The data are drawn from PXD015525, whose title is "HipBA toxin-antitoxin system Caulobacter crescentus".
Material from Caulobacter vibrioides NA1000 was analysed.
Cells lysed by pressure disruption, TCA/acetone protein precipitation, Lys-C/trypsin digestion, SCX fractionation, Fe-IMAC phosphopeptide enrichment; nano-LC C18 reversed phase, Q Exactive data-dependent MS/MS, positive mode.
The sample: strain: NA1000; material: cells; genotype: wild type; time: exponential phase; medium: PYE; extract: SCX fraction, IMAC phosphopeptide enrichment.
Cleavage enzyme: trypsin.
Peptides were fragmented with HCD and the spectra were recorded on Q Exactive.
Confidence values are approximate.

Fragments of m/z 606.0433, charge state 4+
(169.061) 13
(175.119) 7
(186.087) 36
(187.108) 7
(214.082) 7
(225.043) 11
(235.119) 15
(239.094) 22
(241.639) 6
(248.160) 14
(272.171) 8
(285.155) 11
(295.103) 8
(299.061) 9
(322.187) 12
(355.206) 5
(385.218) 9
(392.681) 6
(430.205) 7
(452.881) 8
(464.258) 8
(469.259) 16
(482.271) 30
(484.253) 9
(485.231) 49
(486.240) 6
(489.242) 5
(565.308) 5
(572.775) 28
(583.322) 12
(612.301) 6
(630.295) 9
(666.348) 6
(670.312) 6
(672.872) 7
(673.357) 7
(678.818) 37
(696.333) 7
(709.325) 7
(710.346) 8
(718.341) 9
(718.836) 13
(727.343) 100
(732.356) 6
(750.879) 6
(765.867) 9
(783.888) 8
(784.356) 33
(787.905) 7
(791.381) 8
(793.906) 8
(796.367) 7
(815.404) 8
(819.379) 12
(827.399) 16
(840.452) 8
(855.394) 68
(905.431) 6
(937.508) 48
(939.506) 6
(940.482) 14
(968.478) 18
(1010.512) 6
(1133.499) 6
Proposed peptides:
1) [Formyl]-RVAEQDGALPPDHAEAEREFR: medium
Measured neutral mass: 2420.144 Da
Fragment assignments: y1 (175.12) | y2 (322.19) | y9^2+ (572.78) | y10^2+ (630.30) | y11^2+ (678.82) | y11^3+ (452.88) | y12^3+ (485.23) | y13^2+ (783.89) | y16^2+ (905.43) | b3 (355.21) | b4 (484.25) | b5 (612.30) | b6 (727.34) | b7 (784.36) | b7^2+ (392.68) | b8 (855.39) | b9 (968.48) | y11-NH3^2+ (670.31) | y12-H2O^2+ (718.34) | y12-NH3^2+ (718.84) | b6-H2O (709.33) | a8 (827.40) | a9 (940.48)